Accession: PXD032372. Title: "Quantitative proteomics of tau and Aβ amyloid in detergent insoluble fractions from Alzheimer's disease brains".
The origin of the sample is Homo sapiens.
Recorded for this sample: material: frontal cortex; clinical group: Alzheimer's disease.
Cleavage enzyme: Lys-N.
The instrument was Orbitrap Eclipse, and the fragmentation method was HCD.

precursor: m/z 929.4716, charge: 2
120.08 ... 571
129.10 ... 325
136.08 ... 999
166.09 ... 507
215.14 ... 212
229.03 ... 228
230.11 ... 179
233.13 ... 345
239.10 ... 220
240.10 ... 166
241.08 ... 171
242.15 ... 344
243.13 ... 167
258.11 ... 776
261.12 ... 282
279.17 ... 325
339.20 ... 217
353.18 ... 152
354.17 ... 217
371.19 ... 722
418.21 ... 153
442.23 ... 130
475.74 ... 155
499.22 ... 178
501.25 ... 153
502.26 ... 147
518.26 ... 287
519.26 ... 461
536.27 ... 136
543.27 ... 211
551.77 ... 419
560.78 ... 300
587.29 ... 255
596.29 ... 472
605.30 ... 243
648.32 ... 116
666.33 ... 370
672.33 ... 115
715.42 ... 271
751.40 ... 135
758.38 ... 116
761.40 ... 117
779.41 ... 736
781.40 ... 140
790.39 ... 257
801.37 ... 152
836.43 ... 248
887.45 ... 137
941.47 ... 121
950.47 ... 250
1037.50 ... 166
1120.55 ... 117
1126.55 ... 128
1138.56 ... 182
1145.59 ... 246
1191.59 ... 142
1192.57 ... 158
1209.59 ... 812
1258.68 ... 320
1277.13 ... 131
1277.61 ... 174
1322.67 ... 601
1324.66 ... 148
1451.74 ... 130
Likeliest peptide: KMSATFIGNSTAIQELF [low]; or KM(+15.99)AATFIGNSTAIQELF [very low]; or KMASTFIGNSTAIQELF [very low]
Labelled peaks for the first candidate:
  120.08 immonium F
  166.09 y1
  215.14 internal EL-CO
  230.11 internal QE-CO
  240.10 internal QE-H2O
  242.15 internal IQ
  243.13 internal EL
  258.11 internal QE
  279.17 y2
  353.18 internal IQE-H2O
  371.19 internal IQE
  418.21 b4
  442.23 internal AIQE
  475.74 b9(2+)
  501.25 b5-H2O
  518.26 y4-H2O
  519.26 b5
  536.27 y4
  560.78 b11-H2O(2+)
  596.29 b12-H2O(2+)
  605.30 b12(2+)
  648.32 b6-H2O
  666.33 b6
  761.40 b7-H2O
  779.41 b7
  781.40 b15-H2O(2+)
  790.39 b15(2+)
  836.43 b8
  950.47 b9
  1037.50 b10
  1120.55 b11-H2O
  1138.56 b11
  1191.59 b12-H2O
  1192.57 b12-NH3
  1209.59 b12
  1322.67 b13